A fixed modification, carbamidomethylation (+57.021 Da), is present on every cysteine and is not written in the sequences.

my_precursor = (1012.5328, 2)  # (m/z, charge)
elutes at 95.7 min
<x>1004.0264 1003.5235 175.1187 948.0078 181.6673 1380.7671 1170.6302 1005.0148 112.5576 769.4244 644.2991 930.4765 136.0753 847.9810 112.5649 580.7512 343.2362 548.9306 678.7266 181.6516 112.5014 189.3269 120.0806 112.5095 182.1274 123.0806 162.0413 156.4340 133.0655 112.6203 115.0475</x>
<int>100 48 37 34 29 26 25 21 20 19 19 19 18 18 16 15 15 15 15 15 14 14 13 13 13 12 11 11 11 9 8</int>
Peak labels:
mz,ion
175.1187,y1
644.2991,b6
948.0078,y17^2
1003.5235,prec-18^2
1004.0264,prec-17^2
1170.6302,y10
1380.7671,y12
Interpretation: ETAGERPIPSWLQVVGER
Confidence in the match: low, 60%

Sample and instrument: The sample was sourced from Mycobacterium tuberculosis H37Rv. Enzyme: trypsin. Instrument for these spectra: Orbitrap Eclipse.